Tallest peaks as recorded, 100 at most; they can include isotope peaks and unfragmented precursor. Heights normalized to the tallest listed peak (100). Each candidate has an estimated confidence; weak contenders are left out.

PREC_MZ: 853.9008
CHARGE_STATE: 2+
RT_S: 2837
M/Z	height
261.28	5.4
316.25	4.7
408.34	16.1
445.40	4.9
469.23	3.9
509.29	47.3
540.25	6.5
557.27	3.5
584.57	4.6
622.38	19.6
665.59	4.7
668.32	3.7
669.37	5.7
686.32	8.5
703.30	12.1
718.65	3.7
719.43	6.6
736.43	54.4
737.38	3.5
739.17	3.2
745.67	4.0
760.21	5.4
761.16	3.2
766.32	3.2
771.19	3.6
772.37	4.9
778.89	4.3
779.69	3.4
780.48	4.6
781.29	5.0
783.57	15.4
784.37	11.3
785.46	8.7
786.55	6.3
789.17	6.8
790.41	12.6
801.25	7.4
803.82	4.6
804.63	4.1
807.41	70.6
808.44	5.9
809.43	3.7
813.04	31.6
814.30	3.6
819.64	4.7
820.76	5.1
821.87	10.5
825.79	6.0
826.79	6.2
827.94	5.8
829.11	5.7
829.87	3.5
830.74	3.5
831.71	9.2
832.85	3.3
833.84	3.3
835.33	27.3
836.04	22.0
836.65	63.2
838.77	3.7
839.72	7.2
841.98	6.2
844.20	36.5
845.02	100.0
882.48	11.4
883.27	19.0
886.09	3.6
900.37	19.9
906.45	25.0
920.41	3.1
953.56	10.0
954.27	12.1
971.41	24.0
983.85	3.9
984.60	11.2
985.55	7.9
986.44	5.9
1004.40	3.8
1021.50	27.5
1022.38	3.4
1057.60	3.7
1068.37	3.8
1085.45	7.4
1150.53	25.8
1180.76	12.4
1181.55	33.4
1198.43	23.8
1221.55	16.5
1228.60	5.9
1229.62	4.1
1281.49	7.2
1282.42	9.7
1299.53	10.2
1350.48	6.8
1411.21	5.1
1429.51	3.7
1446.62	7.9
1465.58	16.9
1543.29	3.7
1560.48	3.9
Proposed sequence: QIDEAEDVANLTM(ox)NK - almost certain, 99%
Modifications: oxidation on M13 | Formula: C69H115N19O29S | Theoretical neutral mass: 1705.7829 Da | Mass error: +2.4 ppm | Share of listed intensity explained: 56% | Measured neutral mass: 1705.787 Da
Peak identities: 261.28 (y2) | 408.34 (y3) | 509.29 (y4) | 622.38 (y5) | 736.43 (y6) | 807.41 (y7) | 906.45 (y8) | 1021.50 (y9) | 1150.53 (y10) | 1221.55 (y11) | 1465.58 (y13) | 557.27 (b5) | 686.32 (b6) | 801.25 (b7) | 900.37 (b8) | 971.41 (b9) | 1085.45 (b10) | 1198.43 (b11) | 1299.53 (b12) | 1446.62 (b13) | 790.41 (y7-NH3) | 1004.40 (y9-NH3) | 469.23 (b4-NH3) | 540.25 (b5-NH3) | 668.32 (b6-H2O) | 669.37 (b6-NH3) | 882.48 (b8-H2O) | 883.27 (b8-NH3) | 1068.37 (b10-NH3) | 1181.55 (b11-NH3) | 1281.49 (b12-H2O) | 1429.51 (b13-NH3) | 845.02 (prec-H2O 2+) | 737.38 (y6 iso1) | 808.44 (y7 iso1) | 1022.38 (y9 iso1)

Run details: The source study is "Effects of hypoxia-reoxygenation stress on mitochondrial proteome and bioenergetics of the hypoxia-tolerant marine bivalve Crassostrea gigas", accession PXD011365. Sampled organism(s): Magallana gigas. Recorded for this sample: material: gill mitochondria. The peptides result from digestion with trypsin. Ion dissociation was performed by CID. Low-resolution MS/MS; allow 0.5 m/z on fragment masses.